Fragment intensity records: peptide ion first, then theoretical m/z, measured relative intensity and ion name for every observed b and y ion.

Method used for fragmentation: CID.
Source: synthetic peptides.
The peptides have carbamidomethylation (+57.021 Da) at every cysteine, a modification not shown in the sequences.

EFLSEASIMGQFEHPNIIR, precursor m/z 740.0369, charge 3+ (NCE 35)
258.169	1	y4++
277.118	5	b2+
288.203	6	y2+
306.695	1	y5++
375.224	4	y6++
390.202	3	b3+
401.287	2	y3+
477.234	2	b4+
513.280	9	y8++
515.330	1	y4+
577.309	6	y9++
605.820	39	y10++
612.383	5	y5+
671.340	88	y11++
677.314	4	b6+
727.882	22	y12++
749.442	2	y6+
764.346	2	b7+
771.398	86	y13++
803.864	1	b14++
806.917	100	y14++
852.390	1	b15++
871.438	46	y15++
877.430	3	b8+
878.484	2	y7+
909.412	1	b16++
914.954	90	y16++
965.954	1	b17++
971.496	36	y17++
1008.471	3	b9+
1022.496	2	b18++
1025.553	1	y8+
1045.030	1	y18++
1065.492	1	b10+
1153.611	1	y9+
1193.551	1	b11+
1210.633	1	y10+
1341.673	1	y11+
1454.757	1	y12+
1469.662	1	b13+
1606.721	1	b14+
1703.773	1	b15+

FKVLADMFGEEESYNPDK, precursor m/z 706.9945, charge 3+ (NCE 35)
262.140	3	y2+
276.171	8	b2+
318.653	1	y5++
359.193	38	y3+
362.169	1	y6++
375.239	4	b3+
403.217	1	b7++
426.690	2	y7++
473.235	36	y4+
476.752	6	b8++
488.323	14	b4+
491.212	11	y8++
505.262	7	b9++
555.733	7	y9++
559.360	18	b5+
569.784	15	b10++
584.244	16	y10++
634.305	41	b11++
636.299	37	y5+
657.778	15	y11++
674.387	22	b6+
698.826	100	b12++
723.298	56	y12++
723.331	56	y6+
742.342	26	b13++
780.812	11	y13++
805.428	11	b7+
816.330	19	y14++
823.874	12	b14++
852.373	29	y7+
872.872	20	y15++
952.496	15	b8+
981.416	16	y8+
986.935	11	b17++
1009.518	12	b9+
1110.459	4	y9+
1138.560	10	b10+
1167.480	10	y10+
1267.603	12	b11+
1314.548	1	y11+
1396.645	1	b12+
1445.589	1	y12+

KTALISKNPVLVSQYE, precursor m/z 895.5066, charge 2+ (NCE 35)
301.187	1	b3+
311.124	18	y2+
414.271	3	b4+
439.182	2	y3+
477.293	1	b9++
526.214	17	y4+
527.355	18	b5+
583.369	3	b11++
588.817	1	y10++
614.387	4	b6+
625.283	9	y5+
632.333	1	y11++
632.903	12	b12++
676.419	3	b13++
738.367	15	y6+
740.448	19	b14++
742.482	14	b7+
745.417	1	y13++
780.935	1	y14++
821.980	29	b15++
831.459	3	y15++
837.435	2	y7+
856.525	11	b8+
934.488	16	y8+
953.578	4	b9+
1048.531	5	y9+
1052.646	26	b10+
1165.730	30	b11+
1176.626	5	y10+
1263.658	22	y11+
1264.799	100	b12+
1351.831	10	b13+
1376.742	5	y12+
1479.889	2	b14+
1489.826	2	y13+
1560.863	2	y14+
1642.953	1	b15+
1661.911	2	y15+

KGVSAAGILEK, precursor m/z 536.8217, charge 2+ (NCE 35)
186.124	2	b2+
222.134	4	b5++
276.155	14	y2+
280.176	1	y5++
285.192	8	b3+
286.164	1	b7++
342.706	1	b8++
351.213	1	y7++
372.224	4	b4+
389.239	20	y3+
399.248	1	b9++
443.261	12	b5+
444.263	2	y9++
463.769	2	b10++
502.324	3	y4+
514.298	10	b6+
559.345	18	y5+
571.320	5	b7+
630.382	24	y6+
684.404	34	b8+
701.419	23	y7+
788.451	55	y8+
797.488	38	b9+
887.520	20	y9+
926.531	40	b10+
944.541	100	y10+

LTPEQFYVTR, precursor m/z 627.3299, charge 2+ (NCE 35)
215.139	1	b2+
276.167	1	y2+
312.192	1	b3+
375.235	1	y3+
407.216	1	y6++
441.234	1	b4+
471.738	1	y7++
520.264	100	y8++
538.298	1	y4+
569.293	1	b5+
570.788	1	y9++
685.367	1	y5+
716.361	1	b6+
813.425	1	y6+
879.425	1	b7+
942.468	1	y7+
978.493	1	b8+
1039.521	9	y8+
1079.541	1	b9+
1140.568	1	y9+

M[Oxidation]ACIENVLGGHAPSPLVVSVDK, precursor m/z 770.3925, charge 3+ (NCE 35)
219.080	1	b2+
262.140	5	y2+
274.158	5	y5++
361.208	9	y3+
379.110	11	b3+
380.234	3	y7++
428.761	3	y8++
448.240	4	y4+
472.277	8	y9++
492.194	8	b4+
520.803	7	y10++
547.309	4	y5+
556.322	3	y11++
599.771	4	b11++
621.237	10	b5+
624.851	3	y12++
635.289	18	b12++
646.377	5	y6+
653.362	16	y13++
681.872	29	y14++
683.816	18	b13++
727.332	19	b14++
735.280	22	b6+
738.414	87	y15++
759.461	12	y7+
787.949	6	y16++
832.400	3	b16++
834.348	9	b7+
844.970	19	y17++
856.514	8	y8+
881.934	17	b17++
909.491	68	y18++
931.469	2	b18++
947.432	9	b8+
966.033	43	y19++
1004.454	2	b9+
1024.519	2	b20++
1040.599	35	y10+
1046.049	100	y20++
1061.475	5	b10+
1081.567	28	y21++
1082.032	28	b21++
1111.636	12	y11+
1198.534	2	b11+
1248.695	2	y12+
1269.571	1	b12+
1305.716	1	y13+
1362.738	1	y14+
1366.624	4	b13+
1817.976	1	y18+

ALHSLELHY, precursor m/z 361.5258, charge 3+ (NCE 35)
160.074	1	y2++
161.597	1	b3++
182.081	19	y1+
185.128	6	b2+
205.113	3	b4++
216.616	5	y3++
261.655	14	b5++
281.137	8	y4++
319.140	13	y2+
322.187	9	b3+
326.177	34	b6++
337.679	4	y5++
381.195	5	y6++
382.719	1	b7++
409.219	6	b4+
432.224	88	y3+
449.725	83	y7++
451.248	37	b8++
506.267	100	y8++
522.303	12	b5+
561.267	62	y4+
651.346	3	b6+
674.351	2	y5+
761.383	5	y6+
764.430	4	b7+

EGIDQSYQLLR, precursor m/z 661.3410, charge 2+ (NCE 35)
187.071	1	b2+
288.203	33	y2+
300.155	4	b3+
390.224	1	y6++
401.287	50	y3+
415.182	9	b4+
454.253	4	y7++
511.767	8	y8++
529.346	51	y4+
543.241	9	b5+
568.309	7	y9++
596.820	4	y10++
630.273	6	b6+
692.409	50	y5+
779.441	100	y6+
793.336	4	b7+
907.500	33	y7+
921.395	6	b8+
1022.527	36	y8+
1034.479	6	b9+
1135.611	1	y9+
1147.563	12	b10+
1192.632	1	y10+

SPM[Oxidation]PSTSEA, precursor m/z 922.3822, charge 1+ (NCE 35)
306.130	1	y3+
332.127	2	b3+
407.177	2	y4+
429.180	2	b4+
494.209	3	y5+
516.212	5	b5+
591.262	100	y6+
617.260	10	b6+
704.292	9	b7+
738.297	36	y7+
833.335	35	b8+
835.350	4	y8+

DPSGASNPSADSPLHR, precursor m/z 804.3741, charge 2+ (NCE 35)
300.119	1	b3+
312.178	1	y2+
357.140	1	b4+
425.262	1	y3+
428.178	3	b5+
490.251	2	y9++
515.210	2	b6+
522.315	5	y4+
547.273	1	y10++
590.789	2	y11++
609.347	14	y5+
626.307	2	y12++
629.253	7	b7+
654.818	5	y13++
698.334	8	y14++
717.318	1	b15++
724.374	4	y6+
726.305	1	b8+
746.861	100	y15++
795.411	21	y7+
813.337	1	b9+
882.443	2	y8+
884.374	3	b10+
979.496	30	y9+
999.401	5	b11+
1086.433	2	b12+
1093.538	5	y10+
1180.571	5	y11+
1251.608	1	y12+
1296.570	1	b14+
1308.629	1	y13+
1395.661	1	y14+
1433.629	2	b15+

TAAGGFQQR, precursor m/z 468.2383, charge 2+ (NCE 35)
173.092	22	b2+
175.119	5	y1+
244.129	12	b3+
289.656	1	y4++
301.151	5	b4+
303.178	8	y2+
318.167	4	y5++
346.677	4	y6++
358.172	3	b5+
382.196	100	y7++
417.714	8	y8++
431.236	16	y3+
505.241	4	b6+
578.305	11	y4+
633.299	2	b7+
635.326	19	y5+
692.347	40	y6+
761.358	3	b8+
763.385	50	y7+
834.422	1	y8+

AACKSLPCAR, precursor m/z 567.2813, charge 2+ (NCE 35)
175.119	1	y1+
246.156	1	y2+
259.623	1	b5++
303.112	24	b3+
316.165	1	b6++
352.181	1	y6++
364.692	1	b7++
406.187	2	y3+
416.229	6	y7++
431.207	9	b4+
444.707	1	b8++
480.225	1	b9++
496.244	59	y8++
503.239	70	y4+
518.239	10	b5+
531.763	11	y9++
616.324	26	y5+
631.323	19	b6+
703.356	100	y6+
728.376	2	b7+
831.451	25	y7+
888.407	1	b8+
959.444	2	b9+
991.481	3	y8+
1062.518	1	y9+

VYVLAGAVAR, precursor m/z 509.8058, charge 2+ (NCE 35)
175.119	8	y1+
237.145	1	y5++
246.156	10	y2+
263.139	40	b2+
329.206	1	y7++
345.224	15	y3+
362.207	38	b3+
378.740	5	y8++
416.262	11	y4+
460.272	5	y9++
473.283	100	y5+
475.292	30	b4+
544.320	48	y6+
546.329	60	b5+
603.350	12	b6+
657.404	49	y7+
674.387	11	b7+
756.473	56	y8+
773.456	10	b8+
844.493	9	b9+
919.536	1	y9+